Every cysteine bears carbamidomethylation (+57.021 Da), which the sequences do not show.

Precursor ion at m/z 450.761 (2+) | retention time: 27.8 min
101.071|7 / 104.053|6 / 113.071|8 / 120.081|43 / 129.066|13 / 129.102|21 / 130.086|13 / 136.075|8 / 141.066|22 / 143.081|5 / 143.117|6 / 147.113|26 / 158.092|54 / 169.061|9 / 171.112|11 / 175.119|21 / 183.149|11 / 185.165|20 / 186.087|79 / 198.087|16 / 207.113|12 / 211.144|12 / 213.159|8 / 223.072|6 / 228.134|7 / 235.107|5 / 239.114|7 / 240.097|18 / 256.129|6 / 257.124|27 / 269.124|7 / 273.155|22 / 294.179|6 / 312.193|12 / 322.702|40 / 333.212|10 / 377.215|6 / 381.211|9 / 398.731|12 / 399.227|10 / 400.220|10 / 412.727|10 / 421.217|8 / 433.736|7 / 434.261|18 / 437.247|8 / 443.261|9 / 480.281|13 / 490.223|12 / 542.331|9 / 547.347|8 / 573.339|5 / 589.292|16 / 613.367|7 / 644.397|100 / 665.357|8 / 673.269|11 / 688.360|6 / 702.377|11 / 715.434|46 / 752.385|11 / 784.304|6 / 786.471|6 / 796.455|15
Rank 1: NAAPLTSVK [99%]
Chemical formula: C39H69N11O13; Matched intensity: 53%; Cleavages seen: 7 of 8; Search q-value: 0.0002; Protein: Clathrin adaptor alpha/beta/gamma-adaptin appendage Ig-like subdomain domain-containing protein (AXG93_4102s1020, A0A176VW45); Taxon: Marchantia polymorpha; Measured neutral mass: 899.507 Da
Explained peaks:
* 129.102 = y1-18
* 130.086 = y1-17
* 143.081 = int(AA)
* 147.113 = y1
* 158.092 = a2
* 169.061 = b2-17
* 183.149 = int(PL-28)
* 186.087 = b2
* 211.144 = int(PL)
* 239.114 = b3-18
* 240.097 = b3-17
* 257.124 = b3
* 294.179 = int(PLT-18)
* 312.193 = int(PLT)
* 322.702 = y6(2+)
* 333.212 = y3
* 434.261 = y4
* 547.347 = y5
* 644.397 = y6
* 715.434 = y7
* 786.471 = y8

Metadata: Sample from Marchantia polymorpha. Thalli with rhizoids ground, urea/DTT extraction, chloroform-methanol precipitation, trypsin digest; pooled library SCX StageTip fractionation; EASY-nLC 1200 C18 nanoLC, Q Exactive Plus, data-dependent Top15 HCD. Recorded for this sample: run type: fraction series; material: thallus with rhizoids; pooled conditions: Tak-1, Tak-2, Mpfer-1, Mpmri-1; extract: strong cation exchange fractionation; fraction: SCX fraction 5. The proteins underwent trypsin digestion. The instrument in this experiment was Q Exactive Plus; ions were fragmented by HCD.